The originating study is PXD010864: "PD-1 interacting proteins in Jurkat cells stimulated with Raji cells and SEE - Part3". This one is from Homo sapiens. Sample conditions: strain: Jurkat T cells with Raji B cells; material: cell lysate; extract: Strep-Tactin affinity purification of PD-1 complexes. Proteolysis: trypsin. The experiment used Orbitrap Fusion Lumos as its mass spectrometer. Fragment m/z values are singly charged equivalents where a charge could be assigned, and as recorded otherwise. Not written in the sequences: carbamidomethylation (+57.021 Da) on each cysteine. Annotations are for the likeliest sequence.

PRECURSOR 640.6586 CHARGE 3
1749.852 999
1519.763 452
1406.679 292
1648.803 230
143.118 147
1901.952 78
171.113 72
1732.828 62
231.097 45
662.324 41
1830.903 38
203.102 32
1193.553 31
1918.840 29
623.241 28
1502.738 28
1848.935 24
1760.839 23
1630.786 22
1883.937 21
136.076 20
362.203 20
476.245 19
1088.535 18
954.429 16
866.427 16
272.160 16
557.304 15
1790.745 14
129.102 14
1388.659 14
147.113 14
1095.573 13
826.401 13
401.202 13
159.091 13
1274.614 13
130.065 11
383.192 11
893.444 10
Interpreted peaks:
* 147.11 = y1 +K
* 362.20 = y3 +SQ
* 476.25 = y4 +N
* 662.32 = y5 +W
* 954.43 = y7 +EY
* 1193.55 = y10 +PAA
* 1406.68 = y12 +GR
* 1519.76 = y13 +L
* 1648.80 = y14 +E
* 1749.85 = y15 +T
* 1848.94 = y16 +V
* 171.11 = b2 +AV
* 272.16 = b3 +T
* 401.20 = b4 +E
* 1095.57 = b11
* 129.10 = y1-H2O
* 1388.66 = y12-H2O
* 1502.74 = y13-NH3
* 1630.79 = y14-H2O
* 1732.83 = y15-NH3
* 866.43 = y15-H2O²⁺
* 1830.90 = y16-H2O
* 383.19 = b4-H2O
* 143.12 = a2
* 203.10 = int TE-CO
* 231.10 = int TE
* 136.08 = Imm-Y
* 159.09 = Imm-W
Peptide: AVTELGRPAAEYWNSQK
Assignment confidence: 0.99
Modified residues: none
Elemental formula: C85H130N24O27
Precursor error: +0.1 ppm
Matched intensity: 91%
Bonds covered: 12 of 16
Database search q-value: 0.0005
Taxon: Homo sapiens
Measured neutral mass: 1918.954 Da
Order taken from the database: G6-R7, P8-A10, S15-Q16